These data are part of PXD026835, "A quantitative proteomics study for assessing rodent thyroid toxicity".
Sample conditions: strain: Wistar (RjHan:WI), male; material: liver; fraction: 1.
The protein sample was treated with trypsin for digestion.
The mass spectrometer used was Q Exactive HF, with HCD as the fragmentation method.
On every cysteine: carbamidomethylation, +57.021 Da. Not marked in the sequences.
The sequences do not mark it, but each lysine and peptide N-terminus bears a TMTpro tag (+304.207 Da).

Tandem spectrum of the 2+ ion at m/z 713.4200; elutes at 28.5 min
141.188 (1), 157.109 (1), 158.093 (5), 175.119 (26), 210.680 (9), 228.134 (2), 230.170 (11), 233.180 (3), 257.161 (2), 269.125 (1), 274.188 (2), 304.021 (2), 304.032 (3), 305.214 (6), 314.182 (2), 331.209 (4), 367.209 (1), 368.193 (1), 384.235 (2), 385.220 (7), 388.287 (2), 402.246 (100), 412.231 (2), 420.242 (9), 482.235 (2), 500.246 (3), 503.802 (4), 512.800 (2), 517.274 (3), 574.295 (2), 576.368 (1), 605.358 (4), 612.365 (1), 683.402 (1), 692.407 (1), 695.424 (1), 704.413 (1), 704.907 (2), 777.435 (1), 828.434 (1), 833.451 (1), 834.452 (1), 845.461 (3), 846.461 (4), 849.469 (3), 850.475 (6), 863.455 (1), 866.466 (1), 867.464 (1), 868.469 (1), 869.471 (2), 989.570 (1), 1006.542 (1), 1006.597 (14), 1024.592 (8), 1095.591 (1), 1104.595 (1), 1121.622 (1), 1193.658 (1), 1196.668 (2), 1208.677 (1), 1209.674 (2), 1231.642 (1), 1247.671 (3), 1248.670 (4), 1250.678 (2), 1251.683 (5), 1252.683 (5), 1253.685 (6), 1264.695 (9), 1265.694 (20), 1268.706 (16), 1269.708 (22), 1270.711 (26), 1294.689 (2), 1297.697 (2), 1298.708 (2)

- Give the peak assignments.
  y1 +R at 175.119, y2 +V at 274.188, y3 +G at 331.209, y4 +A at 402.246, y5 +D at 517.274, y6 +G at 574.295, y7 +K at 1006.597, y7++ at 503.802, b1 +D at 420.242, b4 +KGD at 1024.592, b4++ at 512.800, y1-H2O at 157.109, y1-NH3 at 158.093, y2-NH3 at 257.161, y3-NH3 at 314.182, y4-H2O at 384.235, y4-NH3 at 385.220, y5-NH3 at 500.246, y7-NH3 at 989.570, p-H2O++ at 704.413, p-NH3++ at 704.907, int AGV at 228.134, int KGD at 605.358, whole tag at 305.214

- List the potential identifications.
  DKGDAGVR
Estimated probability: 0.99
Alternative assignments: none close